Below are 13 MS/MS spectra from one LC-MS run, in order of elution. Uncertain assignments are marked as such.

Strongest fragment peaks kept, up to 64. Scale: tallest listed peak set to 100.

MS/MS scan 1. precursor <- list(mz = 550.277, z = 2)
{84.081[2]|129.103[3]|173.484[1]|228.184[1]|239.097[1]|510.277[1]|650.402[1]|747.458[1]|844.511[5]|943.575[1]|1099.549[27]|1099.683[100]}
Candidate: no reliable match

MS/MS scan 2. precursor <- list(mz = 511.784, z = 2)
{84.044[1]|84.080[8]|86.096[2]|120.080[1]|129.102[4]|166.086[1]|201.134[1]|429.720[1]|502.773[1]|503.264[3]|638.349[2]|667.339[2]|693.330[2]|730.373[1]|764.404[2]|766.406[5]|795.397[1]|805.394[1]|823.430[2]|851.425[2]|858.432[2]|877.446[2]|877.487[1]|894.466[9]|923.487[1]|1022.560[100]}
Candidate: no confident match

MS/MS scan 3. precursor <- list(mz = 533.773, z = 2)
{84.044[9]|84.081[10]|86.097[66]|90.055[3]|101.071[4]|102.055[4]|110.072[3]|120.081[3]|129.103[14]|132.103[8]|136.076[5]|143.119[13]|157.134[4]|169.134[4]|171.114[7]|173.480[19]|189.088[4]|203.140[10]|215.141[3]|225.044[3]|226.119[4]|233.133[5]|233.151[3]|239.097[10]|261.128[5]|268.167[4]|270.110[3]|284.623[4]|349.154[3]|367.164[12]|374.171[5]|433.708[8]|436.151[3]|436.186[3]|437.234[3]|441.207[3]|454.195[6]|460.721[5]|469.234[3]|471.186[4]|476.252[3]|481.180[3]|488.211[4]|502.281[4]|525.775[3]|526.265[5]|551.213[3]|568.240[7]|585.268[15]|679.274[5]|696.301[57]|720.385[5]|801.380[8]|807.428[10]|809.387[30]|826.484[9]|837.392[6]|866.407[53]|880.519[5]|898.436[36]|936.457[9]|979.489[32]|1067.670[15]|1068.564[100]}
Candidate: unknown

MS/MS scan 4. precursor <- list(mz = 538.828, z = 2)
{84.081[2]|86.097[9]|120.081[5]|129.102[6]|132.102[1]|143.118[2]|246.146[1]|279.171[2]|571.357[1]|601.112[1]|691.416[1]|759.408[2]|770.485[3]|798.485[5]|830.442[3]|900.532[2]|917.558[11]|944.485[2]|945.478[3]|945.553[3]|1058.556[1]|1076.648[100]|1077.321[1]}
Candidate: SGLKGKNIFL
Chance of being right: 90%
Fragment annotation:
84.081,Imm-K-NH3
86.097,Imm-L/I
120.081,Imm-F
132.102,y1
279.171,y2
571.357,b6
691.416,y6
770.485,a8
798.485,b8
917.558,a9
945.553,b9
1076.648,precursor

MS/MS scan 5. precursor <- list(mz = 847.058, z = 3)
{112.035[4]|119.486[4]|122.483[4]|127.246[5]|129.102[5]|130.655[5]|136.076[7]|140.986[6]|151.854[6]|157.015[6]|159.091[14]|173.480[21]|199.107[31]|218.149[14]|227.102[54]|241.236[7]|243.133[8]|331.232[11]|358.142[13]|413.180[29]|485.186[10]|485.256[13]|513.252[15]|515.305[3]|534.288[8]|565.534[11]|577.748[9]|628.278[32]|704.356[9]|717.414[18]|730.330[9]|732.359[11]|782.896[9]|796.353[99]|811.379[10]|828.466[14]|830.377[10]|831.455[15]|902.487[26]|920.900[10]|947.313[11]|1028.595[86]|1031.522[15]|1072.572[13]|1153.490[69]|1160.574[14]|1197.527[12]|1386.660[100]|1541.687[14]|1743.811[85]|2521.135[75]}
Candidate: KM[Oxidation]DELYPMEPEEEANGSEILAK
Chance of being right: 90%
Fragment annotation:
129.102,y1-H2O
136.076,Imm-Y
199.107,int(EP-CO)
218.149,y2
227.102,int(EP)
243.133,int(EL)
331.232,y3
358.142,int(PME)
485.186,int(EPEE)
717.414,y7
732.359,b6-CH4SO
796.353,b6
831.455,y8
902.487,y9
1031.522,y10
1153.490,b9
1160.574,y11
1197.527,y21-NH3++
1386.660,y13
1743.811,y16

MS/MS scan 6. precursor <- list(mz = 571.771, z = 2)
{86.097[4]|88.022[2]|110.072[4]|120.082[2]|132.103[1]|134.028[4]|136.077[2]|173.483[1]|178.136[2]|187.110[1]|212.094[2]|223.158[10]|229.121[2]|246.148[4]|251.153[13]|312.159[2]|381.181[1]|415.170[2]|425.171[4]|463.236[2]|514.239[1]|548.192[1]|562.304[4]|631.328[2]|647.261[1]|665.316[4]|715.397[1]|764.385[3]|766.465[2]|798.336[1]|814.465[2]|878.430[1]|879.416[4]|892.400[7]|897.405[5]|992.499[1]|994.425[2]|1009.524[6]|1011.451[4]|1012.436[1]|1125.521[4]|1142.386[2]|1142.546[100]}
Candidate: not identified

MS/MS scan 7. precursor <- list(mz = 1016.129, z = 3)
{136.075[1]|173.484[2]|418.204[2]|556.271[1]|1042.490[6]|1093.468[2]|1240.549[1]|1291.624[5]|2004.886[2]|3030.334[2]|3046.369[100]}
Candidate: no confident match

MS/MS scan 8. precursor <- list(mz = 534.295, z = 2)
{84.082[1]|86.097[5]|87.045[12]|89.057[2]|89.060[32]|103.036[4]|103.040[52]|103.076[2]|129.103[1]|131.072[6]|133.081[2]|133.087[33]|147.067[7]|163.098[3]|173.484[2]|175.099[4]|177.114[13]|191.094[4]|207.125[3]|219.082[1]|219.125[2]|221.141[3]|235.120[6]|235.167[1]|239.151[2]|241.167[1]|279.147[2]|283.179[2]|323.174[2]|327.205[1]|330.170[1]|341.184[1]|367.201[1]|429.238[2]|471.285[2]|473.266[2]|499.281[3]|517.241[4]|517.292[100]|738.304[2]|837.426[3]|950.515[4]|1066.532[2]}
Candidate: none found

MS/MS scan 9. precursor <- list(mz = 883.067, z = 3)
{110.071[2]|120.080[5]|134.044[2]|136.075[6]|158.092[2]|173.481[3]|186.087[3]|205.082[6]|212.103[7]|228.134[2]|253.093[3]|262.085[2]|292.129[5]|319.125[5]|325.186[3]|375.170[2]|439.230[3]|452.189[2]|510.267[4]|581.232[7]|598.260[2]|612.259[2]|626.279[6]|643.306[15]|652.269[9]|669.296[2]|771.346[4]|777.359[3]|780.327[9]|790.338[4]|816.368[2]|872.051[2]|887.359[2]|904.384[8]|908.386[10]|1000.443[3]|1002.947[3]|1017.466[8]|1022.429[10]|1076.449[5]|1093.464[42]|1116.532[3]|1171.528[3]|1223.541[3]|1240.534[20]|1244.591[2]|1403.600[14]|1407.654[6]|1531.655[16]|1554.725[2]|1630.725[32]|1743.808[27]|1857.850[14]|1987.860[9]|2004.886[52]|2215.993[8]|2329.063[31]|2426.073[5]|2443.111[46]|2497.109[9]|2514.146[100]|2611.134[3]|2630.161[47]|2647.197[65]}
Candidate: unassigned

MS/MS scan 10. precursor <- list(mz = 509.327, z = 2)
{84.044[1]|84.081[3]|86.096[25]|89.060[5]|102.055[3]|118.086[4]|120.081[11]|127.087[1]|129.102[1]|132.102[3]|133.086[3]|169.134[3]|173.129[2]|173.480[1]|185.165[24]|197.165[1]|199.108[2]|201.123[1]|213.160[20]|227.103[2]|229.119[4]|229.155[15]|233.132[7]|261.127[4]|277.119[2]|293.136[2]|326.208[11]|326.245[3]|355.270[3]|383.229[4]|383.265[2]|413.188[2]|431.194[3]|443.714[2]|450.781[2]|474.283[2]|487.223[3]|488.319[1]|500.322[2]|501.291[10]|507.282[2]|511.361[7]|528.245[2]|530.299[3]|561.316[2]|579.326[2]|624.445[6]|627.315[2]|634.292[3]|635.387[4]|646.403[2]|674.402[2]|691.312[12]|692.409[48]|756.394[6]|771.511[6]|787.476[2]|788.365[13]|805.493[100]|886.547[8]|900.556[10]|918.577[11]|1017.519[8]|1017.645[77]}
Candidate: VLLGFRSLL
Chance of being right: 98%
Fragment annotation:
86.096,Imm-L/I
120.081,Imm-F
132.102,y1
173.129,int(SL-CO)
185.165,a2
201.123,int(SL)
213.160,b2
326.245,b3
355.270,a4
383.265,b4
474.283,int(LGFR)
488.319,y4
500.322,precursor-H2O++
635.387,y5
674.402,y6-H2O
692.409,y6
787.476,y7-H2O
805.493,y7
886.547,b8
918.577,y8
1017.645,precursor

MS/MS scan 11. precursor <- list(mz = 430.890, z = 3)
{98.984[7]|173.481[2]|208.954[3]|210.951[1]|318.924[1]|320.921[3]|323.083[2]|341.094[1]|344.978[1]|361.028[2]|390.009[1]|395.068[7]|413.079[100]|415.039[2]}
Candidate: no peptide assigned

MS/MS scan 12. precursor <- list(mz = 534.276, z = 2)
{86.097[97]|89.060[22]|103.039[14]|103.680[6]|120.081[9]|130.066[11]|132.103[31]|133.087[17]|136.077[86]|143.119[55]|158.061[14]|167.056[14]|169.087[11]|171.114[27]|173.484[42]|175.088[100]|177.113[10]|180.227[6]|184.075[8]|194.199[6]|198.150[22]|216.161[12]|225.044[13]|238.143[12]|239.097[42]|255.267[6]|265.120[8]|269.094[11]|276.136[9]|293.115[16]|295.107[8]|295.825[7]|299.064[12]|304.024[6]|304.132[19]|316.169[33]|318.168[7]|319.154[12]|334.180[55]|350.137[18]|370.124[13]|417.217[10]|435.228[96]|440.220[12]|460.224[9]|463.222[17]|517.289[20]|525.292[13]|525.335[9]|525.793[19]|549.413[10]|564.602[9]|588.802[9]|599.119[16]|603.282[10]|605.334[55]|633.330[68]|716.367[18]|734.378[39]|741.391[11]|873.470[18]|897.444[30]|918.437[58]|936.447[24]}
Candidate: no reliable match

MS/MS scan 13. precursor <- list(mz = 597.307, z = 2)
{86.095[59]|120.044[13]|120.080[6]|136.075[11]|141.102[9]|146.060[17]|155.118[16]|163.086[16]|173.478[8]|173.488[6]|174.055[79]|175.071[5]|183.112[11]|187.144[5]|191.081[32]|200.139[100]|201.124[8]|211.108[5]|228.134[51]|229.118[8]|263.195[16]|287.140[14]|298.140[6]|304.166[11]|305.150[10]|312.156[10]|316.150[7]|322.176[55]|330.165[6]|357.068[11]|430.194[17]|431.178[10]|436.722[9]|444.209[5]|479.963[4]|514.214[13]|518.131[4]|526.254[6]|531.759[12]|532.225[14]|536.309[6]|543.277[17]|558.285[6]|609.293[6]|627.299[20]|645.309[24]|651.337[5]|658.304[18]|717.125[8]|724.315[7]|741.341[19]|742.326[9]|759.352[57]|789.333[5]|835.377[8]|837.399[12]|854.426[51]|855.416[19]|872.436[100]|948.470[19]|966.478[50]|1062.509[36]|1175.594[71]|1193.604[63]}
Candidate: unknown

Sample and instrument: Sample: Homo sapiens. The study characterises the HLA class I immunopeptidome of an Ewing sarcoma cell line expressing HLA-A*02:01 to find presented epitopes of the tumour-associated antigen LOXHD1. Cells were analysed before and after interferon gamma exposure, and the eluted peptides were fractionated into pools before LC-MS. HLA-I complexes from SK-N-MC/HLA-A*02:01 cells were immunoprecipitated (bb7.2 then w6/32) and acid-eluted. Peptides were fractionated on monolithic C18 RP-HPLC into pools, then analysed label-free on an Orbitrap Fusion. Undigested sample; no protease applied. The peptides were measured on Orbitrap Fusion.